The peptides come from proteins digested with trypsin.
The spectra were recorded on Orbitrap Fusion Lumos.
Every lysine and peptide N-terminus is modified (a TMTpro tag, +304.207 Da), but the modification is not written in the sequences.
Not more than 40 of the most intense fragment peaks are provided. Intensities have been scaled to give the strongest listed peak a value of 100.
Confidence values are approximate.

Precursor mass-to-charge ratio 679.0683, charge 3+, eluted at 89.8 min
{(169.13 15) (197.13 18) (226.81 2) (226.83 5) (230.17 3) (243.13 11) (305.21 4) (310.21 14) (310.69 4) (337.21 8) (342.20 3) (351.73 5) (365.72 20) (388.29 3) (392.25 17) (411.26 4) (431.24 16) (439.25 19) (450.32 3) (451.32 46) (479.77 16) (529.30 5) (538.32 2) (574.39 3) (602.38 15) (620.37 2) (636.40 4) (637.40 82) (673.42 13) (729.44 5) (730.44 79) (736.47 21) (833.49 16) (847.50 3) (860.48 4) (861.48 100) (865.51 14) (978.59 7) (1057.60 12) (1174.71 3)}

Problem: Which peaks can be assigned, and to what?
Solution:
451.32 y1 +K
637.40 y2 +W
736.47 y3 +V
865.51 y4 +E
978.59 y5 +L
1174.71 y7 +PV
392.25 b1 +S
602.38 b3 +PI
673.42 b4 +A
730.44 b5 +G
861.48 b6 +M
1057.60 b8 +PV
620.37 y2-NH3
310.69 y2-NH3²⁺
847.50 y4-H2O
574.39 a3
833.49 a6
169.13 int PV-CO
197.13 int PV
243.13 int LE
310.21 int PVL
342.20 int VLE
439.25 int PVLE
538.32 int PVLEV
305.21 tag ion

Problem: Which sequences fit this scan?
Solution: SPIAGMPVLEVWK (secure)